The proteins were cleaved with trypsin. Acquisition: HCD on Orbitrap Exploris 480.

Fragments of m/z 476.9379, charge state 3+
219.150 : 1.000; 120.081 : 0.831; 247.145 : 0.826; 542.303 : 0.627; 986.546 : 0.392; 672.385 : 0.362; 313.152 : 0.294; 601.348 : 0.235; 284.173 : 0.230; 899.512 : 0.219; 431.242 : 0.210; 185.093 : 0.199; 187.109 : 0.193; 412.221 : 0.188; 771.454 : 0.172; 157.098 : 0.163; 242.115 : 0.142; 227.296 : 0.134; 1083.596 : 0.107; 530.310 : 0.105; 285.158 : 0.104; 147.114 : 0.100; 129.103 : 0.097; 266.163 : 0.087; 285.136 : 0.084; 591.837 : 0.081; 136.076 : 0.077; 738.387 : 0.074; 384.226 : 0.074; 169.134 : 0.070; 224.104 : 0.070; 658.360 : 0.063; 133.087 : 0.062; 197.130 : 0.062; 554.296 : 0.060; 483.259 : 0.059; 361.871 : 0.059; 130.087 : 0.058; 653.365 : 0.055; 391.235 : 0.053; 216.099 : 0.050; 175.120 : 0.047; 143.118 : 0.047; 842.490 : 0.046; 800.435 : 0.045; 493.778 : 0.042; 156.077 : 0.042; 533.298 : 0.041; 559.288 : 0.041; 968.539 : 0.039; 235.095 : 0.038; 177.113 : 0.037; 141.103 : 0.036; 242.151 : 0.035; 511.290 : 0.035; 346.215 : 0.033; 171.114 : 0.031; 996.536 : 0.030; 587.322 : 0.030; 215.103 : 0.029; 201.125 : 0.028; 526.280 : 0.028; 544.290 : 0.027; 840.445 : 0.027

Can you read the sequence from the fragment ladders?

From precursor m/z 476.9379 and charge 3+, the neutral mass comes to 1427.792 Da.

We read the y series from the C-terminus, starting from water plus a proton (19.018):
y1 147.114: +128.096 = K
y2 284.173: +137.059 = H
y3 431.242: +147.069 = F
y4 530.310: +99.068 = V
y5 601.348: +71.038 = A
y6 672.385: +71.037 = A
y7 771.454: +99.069 = V
y8 842.490: +71.036 = A
y10 986.546: +144.056 = a gap that could be G + S
y11 1083.596: +97.050 = P
Last y ion to whole peptide (MH+): 345.20 = residues left unassigned

b ions, from the N-terminus, starting at a proton (1.007):
b2 247.145: +246.138 = a gap that could be F + V
b3 346.215: +99.070 = V
b? 587.322: +241.107 = residues left unassigned
b? 658.360: +71.038 = A

Putting the steps together: [246.138 Da]VP[144.056 Da]AVAAVFHK. This is not a full sequence.

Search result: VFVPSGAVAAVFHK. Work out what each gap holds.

246.138 Da is VF, whose residues add up to 246.137.
144.056 Da is SG, whose residues add up to 144.053.
The whole peptide comes to 1427.793 Da, against 1427.792 measured.

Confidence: very strong
Peaks accounted for: 147.114: y1; 284.173: y2; 431.242: y3; 530.310: y4; 601.348: y5; 672.385: y6; 771.454: y7; 842.490: y8; 986.546: y10; 493.778: y10++; 1083.596: y11; 542.303: y11++; 361.871: y11+++; 591.837: y12++; 247.145: b2; 346.215: b3; 587.322: b6; 658.360: b7; 129.103: y1-H2O; 130.087: y1-NH3; 266.163: y2-H2O; 968.539: y10-H2O; 533.298: y11-H2O++; 219.150: a2; 143.118: internal AV-CO; 157.098: internal PS-CO; 169.134: internal VP-CO; 171.114: internal AV; 185.093: internal PS; 197.130: internal VP; 216.099: internal SGA; 224.104: internal PSG-H2O; 242.115: internal PSG; 242.151: internal AVA; 285.136: internal FH; 313.152: internal PSGA; 412.221: internal PSGAV; 483.259: internal PSGAVA; 120.081: imm. F